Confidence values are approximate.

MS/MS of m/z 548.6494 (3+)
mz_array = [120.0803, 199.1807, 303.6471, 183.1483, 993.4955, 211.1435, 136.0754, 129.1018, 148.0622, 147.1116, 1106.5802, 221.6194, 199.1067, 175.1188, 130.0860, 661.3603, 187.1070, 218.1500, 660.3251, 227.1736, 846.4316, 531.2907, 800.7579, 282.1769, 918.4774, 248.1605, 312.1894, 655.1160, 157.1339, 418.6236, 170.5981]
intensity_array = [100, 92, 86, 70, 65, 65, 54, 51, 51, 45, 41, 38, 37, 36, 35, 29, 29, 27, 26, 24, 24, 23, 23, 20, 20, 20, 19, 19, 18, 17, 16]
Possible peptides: {"ILTPIIFK[+58.0055]EENLR": "75%"}
Peaks accounted for: 120.0803: F immonium; 175.1188: y1; 199.1807: a2; 227.1736: b2; 312.1894: internal LTP; 531.2907: y4; 660.3251: y5; 846.4316: y6; 993.4955: y7; 1106.5802: y8

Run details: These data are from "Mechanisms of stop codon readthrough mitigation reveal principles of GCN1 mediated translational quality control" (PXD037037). The study covers Caenorhabditis elegans and Homo sapiens. Proteolytic enzyme: trypsin. Fragmentation: HCD; instrument: Q Exactive HF.